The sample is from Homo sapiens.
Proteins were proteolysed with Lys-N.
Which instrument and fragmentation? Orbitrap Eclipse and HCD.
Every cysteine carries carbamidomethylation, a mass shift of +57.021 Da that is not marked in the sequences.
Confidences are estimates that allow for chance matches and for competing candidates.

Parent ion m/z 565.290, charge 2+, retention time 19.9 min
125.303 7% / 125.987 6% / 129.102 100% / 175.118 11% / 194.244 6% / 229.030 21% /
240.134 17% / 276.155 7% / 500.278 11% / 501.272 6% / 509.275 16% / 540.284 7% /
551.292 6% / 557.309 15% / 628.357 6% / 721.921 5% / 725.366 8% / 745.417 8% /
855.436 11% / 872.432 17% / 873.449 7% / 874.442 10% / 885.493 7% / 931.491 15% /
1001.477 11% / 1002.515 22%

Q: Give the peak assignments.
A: 872.432 -> y7; 240.134 -> b2-H2O; 175.118 -> y1; 1001.477 -> y8; 725.366 -> y6; 540.284 -> y4

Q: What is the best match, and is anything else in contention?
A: KEFNAEVHR (99%)
Probable co-eluting peptide: KAWGGKKENL (2+), giving 628.357 -> b6; 745.417 -> y7; 885.493 -> b8; 931.491 -> y8